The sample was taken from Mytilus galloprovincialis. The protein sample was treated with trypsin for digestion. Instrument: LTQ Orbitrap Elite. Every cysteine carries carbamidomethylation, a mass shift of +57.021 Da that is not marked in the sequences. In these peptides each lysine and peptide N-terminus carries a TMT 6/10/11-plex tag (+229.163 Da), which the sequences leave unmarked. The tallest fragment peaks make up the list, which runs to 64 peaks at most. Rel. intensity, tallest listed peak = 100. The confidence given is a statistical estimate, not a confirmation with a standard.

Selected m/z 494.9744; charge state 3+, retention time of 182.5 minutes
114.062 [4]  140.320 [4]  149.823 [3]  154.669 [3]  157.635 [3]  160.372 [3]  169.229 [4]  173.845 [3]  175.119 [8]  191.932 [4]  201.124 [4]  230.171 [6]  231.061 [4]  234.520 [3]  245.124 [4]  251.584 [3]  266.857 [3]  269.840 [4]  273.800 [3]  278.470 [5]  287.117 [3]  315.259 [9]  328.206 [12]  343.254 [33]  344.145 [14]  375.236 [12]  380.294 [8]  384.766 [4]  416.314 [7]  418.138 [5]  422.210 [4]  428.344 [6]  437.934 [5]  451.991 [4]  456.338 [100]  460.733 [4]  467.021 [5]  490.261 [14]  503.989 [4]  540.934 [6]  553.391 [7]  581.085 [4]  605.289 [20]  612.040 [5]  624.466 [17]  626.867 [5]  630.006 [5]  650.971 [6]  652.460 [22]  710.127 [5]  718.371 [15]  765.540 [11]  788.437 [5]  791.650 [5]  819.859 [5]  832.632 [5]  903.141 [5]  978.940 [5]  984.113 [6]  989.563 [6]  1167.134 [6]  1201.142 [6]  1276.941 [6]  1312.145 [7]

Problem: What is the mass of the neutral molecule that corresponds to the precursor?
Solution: First m/z − 1.00728, then × 3: 1481.901 Da.

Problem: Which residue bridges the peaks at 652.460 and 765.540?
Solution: The two peaks differ by 113.080; this matches leucine or isoleucine (L/I), residue mass 113.084.

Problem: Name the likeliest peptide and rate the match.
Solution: LLPVLLDDISR (prob. 0.99)

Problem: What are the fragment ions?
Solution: y1 175.119, y3 375.236, y4 490.261, y5 605.289, y6 718.371, b1 343.254, b2 456.338, b3 553.391, b4 652.460, b5 765.540, y2-NH3 245.124, a1 315.259, a2 428.344, a4 624.466, internal IS 201.124, internal DD 231.061, internal LDD 344.145, cleaved tag 230.171

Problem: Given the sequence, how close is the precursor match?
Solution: Computed m/z 494.9746, giving -0.4 ppm error.

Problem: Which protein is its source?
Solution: ZP domain-containing protein (MGAL_10B052630, A0A8B6FDI6), residues 335 to 345.

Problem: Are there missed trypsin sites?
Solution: None present.

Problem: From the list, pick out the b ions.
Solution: b1, b2, b3, b4 and b5.